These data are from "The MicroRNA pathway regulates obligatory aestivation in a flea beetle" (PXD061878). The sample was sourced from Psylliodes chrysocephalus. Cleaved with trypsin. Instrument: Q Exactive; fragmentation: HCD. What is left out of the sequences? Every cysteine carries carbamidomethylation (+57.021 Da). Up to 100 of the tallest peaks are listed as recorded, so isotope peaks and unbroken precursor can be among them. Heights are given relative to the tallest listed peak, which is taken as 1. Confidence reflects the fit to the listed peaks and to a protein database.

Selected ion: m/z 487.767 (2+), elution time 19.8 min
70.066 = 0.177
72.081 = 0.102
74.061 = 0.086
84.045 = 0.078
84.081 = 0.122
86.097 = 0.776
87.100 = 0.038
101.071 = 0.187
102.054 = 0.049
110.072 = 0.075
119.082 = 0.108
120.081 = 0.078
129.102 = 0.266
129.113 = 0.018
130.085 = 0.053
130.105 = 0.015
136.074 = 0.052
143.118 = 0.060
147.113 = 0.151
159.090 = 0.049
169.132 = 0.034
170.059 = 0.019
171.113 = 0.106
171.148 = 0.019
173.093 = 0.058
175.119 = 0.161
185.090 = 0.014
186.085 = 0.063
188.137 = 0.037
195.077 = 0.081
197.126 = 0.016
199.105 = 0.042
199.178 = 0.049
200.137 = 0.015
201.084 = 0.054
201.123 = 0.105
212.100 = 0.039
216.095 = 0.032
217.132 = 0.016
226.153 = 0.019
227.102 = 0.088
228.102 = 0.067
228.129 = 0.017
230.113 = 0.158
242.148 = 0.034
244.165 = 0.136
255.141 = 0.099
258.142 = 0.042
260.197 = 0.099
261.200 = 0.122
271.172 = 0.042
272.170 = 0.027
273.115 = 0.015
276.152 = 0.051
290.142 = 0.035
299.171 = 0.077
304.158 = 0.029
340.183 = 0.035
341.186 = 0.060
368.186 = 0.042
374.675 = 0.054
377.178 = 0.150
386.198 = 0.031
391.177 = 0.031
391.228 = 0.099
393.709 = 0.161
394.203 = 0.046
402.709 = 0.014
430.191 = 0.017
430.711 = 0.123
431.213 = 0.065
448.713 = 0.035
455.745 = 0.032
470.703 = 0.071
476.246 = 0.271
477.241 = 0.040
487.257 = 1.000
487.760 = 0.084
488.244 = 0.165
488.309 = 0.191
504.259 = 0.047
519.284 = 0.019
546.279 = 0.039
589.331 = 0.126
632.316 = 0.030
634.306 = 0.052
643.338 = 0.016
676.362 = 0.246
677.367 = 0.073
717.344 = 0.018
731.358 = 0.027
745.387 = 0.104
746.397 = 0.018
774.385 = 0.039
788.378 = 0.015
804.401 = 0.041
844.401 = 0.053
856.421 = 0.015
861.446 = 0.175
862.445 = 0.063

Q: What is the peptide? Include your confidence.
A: IGQSIVSDR (0.99)

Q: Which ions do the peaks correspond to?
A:
175.119 → y1
290.142 → y2
377.178 → y3
476.246 → y4
589.331 → y5
676.362 → y6
402.709 → y7++
861.446 → y8
171.113 → b2
299.171 → b3
386.198 → b4
273.115 → y2-NH3
230.113 → y4-NH3++
393.709 → y7-H2O++
394.203 → y7-NH3++
143.118 → a2
271.172 → a3
186.085 → int(GQ)
201.123 → int(SI)
72.081 → imm V
84.045 → imm Q-NH3
86.097 → imm L/I
101.071 → imm Q
129.113 → imm R
87.100 → imm L/I iso1
677.367 → y6 iso1
862.445 → y8 iso1

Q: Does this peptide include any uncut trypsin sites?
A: No, none.

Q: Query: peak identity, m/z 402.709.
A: The annotation at m/z 402.709 is y7++, which stands for the last 7 residues (QSIVSDR), charge 2+.

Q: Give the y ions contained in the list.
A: y1, y2, y3, y4, y5, y6, y7 and y8.

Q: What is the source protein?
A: ABC transporter domain-containing protein (PSYICH_LOCUS3900, A0A9P0CNL7), residues 141 to 149.